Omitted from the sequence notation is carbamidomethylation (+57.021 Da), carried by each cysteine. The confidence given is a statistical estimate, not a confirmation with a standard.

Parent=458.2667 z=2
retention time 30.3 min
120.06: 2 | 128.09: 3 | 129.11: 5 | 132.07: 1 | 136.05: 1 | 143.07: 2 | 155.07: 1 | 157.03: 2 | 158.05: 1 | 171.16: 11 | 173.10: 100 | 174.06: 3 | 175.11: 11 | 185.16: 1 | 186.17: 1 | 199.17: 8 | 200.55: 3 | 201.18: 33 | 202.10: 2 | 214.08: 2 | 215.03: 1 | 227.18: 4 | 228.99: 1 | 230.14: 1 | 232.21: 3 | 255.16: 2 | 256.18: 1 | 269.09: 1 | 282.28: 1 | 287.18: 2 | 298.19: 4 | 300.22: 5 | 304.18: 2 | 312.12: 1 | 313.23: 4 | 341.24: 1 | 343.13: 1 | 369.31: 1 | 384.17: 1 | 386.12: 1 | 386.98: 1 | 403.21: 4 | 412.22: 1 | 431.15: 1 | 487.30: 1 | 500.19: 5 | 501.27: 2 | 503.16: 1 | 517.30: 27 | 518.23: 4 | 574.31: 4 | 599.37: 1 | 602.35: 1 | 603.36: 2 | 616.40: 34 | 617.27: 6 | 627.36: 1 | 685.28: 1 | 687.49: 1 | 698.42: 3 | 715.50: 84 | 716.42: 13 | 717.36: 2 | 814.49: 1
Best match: TVVVNVER (prob. 99%)
Formula: C39H70N12O13; Monoisotopic mass: 914.5185 Da; Share of listed intensity explained: 76%; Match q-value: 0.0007; Neutral mass: 914.519 Da
Assigned peaks: a2 = 173.10, y6 = 715.50, y5 = 616.40, b2 = 201.18, y4 = 517.30, y6 isotope = 716.42, y1 = 175.11, y5 isotope = 617.27, b3 = 300.22, y4-NH3 = 500.19, y4 isotope = 518.23, y3 = 403.21, y6-NH3 = 698.42, y2-NH3 = 287.18, y4-NH3 isotope = 501.27

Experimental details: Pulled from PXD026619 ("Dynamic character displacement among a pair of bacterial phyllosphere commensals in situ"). Organisms in this study: Rhizobium sp. Leaf68 and Sphingomonas sp. Leaf257. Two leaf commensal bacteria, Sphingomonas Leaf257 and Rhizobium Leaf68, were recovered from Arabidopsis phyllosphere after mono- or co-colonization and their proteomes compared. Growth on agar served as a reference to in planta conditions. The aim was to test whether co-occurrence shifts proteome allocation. The peptides result from digestion with trypsin. The instrument in this experiment was Orbitrap Fusion; ions were fragmented by HCD. Fragment masses are of low resolution, good to about 0.5 m/z.